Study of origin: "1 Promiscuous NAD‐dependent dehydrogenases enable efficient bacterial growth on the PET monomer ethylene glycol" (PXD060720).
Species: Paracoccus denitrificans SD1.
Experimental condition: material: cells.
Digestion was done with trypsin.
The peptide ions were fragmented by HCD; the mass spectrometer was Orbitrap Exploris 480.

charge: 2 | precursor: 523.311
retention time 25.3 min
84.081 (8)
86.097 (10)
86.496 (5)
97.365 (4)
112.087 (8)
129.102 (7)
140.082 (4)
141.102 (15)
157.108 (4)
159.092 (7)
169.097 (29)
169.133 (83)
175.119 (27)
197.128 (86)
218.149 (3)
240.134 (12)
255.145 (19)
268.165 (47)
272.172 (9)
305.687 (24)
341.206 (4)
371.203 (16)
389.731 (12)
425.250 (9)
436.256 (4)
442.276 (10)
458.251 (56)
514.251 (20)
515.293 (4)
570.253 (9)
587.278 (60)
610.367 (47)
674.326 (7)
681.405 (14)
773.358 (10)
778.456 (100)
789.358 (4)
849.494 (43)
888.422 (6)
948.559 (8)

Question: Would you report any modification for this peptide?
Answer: No.

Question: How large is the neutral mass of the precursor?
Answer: 1044.607 Da, found by subtracting 1.00728 from the m/z and multiplying the difference by 2.

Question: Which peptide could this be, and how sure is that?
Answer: PVAPAPAPAVR
Conf.: 0.99

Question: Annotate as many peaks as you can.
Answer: y8 778.456; b2 197.128; a2 169.133; y6 610.367; b3 268.165; y9 849.494; internal AP 169.097; y1 175.119; y6 2+ 305.687; internal AP-CO 141.102; y7 681.405; y8 2+ 389.731; internal APA 240.134; y4 442.276; y9 2+ 425.250; y10 948.559; R-NH3 immonium 112.087; y1-H2O 157.108; y7 2+ 341.206; b6-H2O 515.293; b5 436.256

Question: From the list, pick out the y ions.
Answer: y1, y4, y6, y7, y8, y9 and y10.

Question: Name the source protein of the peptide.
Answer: Uncharacterized protein (Pden_0427, A1AZ47), residues 108 to 118.